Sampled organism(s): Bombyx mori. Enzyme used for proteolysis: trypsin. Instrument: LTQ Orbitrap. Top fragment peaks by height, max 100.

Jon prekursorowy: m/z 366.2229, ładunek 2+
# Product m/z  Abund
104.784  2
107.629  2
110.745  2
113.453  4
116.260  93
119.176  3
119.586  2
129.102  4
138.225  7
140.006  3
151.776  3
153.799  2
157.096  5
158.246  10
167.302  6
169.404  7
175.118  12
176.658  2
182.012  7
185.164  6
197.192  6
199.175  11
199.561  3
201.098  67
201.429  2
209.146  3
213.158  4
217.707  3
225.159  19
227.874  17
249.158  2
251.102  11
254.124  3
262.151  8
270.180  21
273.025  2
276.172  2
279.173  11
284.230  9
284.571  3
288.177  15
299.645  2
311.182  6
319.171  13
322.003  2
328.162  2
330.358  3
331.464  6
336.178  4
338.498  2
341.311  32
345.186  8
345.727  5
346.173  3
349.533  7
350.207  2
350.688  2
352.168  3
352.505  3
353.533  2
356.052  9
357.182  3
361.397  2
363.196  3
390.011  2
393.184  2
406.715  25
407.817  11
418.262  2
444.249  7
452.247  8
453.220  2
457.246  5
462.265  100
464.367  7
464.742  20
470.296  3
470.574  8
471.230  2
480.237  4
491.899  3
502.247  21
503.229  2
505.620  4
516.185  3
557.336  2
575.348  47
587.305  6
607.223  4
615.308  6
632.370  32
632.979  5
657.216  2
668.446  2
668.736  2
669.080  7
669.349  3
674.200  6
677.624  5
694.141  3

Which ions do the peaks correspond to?
y1: 175.118
y2: 262.151
y3: 363.196
y4: 462.265
y5: 575.348
y5²⁺: 288.177
y6: 632.370
b2: 157.096
b3: 270.180
b5: 470.296
y3-H2O: 345.186
y3-NH3: 346.173
y5-H2O²⁺: 279.173
a2: 129.102

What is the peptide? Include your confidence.
VGLVTSR [99%]

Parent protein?
Microvitellogenin-like (A0A8R2DPG3), residues 21 to 27.

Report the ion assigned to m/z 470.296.
m/z 470.296 represents b5, namely the first 5 residues (VGLVT), charge 1+.